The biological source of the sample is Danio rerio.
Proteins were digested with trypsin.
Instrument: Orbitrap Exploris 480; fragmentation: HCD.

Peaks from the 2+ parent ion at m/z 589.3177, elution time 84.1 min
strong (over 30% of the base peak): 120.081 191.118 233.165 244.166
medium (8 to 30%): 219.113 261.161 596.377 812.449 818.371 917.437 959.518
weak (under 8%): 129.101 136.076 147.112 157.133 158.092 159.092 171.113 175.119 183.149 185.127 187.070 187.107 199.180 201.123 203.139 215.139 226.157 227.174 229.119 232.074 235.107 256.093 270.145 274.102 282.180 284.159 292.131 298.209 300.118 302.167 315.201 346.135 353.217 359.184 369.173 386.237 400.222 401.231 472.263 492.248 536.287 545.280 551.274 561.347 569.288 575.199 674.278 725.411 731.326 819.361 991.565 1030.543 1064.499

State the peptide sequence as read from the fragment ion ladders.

In neutral form, the 2+ precursor at m/z 589.3177 has a mass of 1176.621 Da.

In the y series, reading runs from the C-terminus and begins at water plus a proton (19.018):
y1 147.112: +128.094 = K
y2 244.166: +97.054 = P
y3 315.201: +71.035 = A
y4 386.237: +71.036 = A
y6 596.377: +210.140 = maybe L/I + P; order not shown
y7 725.411: +129.034 = E
y8 812.449: +87.038 = S
y9 959.518: +147.069 = F
y10 1030.543: +71.025 = A
Going from the last y ion to the whole peptide (MH+): 147.09 = F

Together the steps give FAFSE[210.140 Da]AAPK, with each open stretch written as its mass.

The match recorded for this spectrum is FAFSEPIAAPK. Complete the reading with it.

210.140 = PI (calculated 210.137)
The peptide's calculated mass is 1176.618 Da.

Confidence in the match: 99%
Peaks accounted for:
120.081: F immonium
244.166: y2
191.118: a2
596.377: y6
219.113: b2
812.449: y8
959.518: y9
129.101: y1-H2O
386.237: y4
185.127: int(IA)
725.411: y7
157.133: int(IA-CO)
282.180: int(PIA)
353.217: int(PIAA)
147.112: y1
1030.543: y10
315.201: y3
235.107: int(FS)
226.157: y2-H2O